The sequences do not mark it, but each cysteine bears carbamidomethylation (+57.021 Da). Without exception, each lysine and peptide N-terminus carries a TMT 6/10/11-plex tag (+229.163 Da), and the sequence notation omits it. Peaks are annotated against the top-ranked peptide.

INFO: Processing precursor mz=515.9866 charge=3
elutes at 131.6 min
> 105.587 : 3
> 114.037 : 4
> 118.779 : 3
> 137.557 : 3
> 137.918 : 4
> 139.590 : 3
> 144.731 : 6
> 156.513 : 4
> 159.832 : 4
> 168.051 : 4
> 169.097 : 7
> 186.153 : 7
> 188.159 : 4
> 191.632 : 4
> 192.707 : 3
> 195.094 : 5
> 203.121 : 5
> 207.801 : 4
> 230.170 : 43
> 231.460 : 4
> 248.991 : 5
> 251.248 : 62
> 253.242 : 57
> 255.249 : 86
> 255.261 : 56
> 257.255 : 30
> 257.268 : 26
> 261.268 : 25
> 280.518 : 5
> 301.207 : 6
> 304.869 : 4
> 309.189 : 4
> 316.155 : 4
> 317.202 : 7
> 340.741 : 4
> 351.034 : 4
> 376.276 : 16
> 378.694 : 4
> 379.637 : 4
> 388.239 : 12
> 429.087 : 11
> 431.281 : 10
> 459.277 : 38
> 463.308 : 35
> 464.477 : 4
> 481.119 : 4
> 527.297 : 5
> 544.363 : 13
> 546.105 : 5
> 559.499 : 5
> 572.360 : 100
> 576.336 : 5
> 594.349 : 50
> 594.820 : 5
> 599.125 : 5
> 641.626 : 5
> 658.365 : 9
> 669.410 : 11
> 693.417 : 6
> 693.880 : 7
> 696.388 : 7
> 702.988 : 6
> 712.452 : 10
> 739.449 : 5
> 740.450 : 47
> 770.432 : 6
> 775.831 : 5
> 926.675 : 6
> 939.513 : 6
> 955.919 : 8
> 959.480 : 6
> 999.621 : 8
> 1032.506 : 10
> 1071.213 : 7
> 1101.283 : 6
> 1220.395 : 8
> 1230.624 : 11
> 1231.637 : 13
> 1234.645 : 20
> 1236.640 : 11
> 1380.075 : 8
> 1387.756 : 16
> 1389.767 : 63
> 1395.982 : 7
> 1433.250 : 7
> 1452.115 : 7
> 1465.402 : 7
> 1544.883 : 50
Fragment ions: 376.276 y1 +K | 463.308 y2 +S | 594.349 y3 +M | 693.417 y4 +V | 301.207 b1 +A | 388.239 b2 +S | 459.277 b3 +A | 572.360 b4 +L | 669.410 b5 +P | 740.450 b6 +A | 576.336 y3-H2O | 431.281 a3 | 544.363 a4 | 712.452 a6 | 230.170 whole tag
Putative peptide: ASALPALVMSK (99%)
Modifications: only the fixed ones; Chemical formula: C64[13C]8H126N14[15N]2O18S; Calculated mass: 1544.9366 Da; Precursor error: +0.9 ppm; Matched intensity: 32%; Bonds covered: 10 of 10; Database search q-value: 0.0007; Termini: one end was not made by the enzyme

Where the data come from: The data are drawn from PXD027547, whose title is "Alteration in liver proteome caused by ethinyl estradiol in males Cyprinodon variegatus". Sample source (organism): Cyprinodon variegatus. The study asks how the synthetic estrogen ethinyl estradiol changes the liver proteome of adult male sheepshead minnow. Fish were exposed to 100 ng/L ethinyl estradiol or a DMSO solvent control for 7 days. Five pools per treatment, each of three fish, were labelled in one TMT10-plex set and split into 8 fractions. Recorded for this sample: run type: fraction series; material: liver; sex: male; TMT mix: 5 ethinyl estradiol 100 ng/L pools and 5 solvent control (DMSO) pools; time: 7 days exposure. Protease: trypsin. The mass spectrometer used for acquisition was LTQ Orbitrap Elite.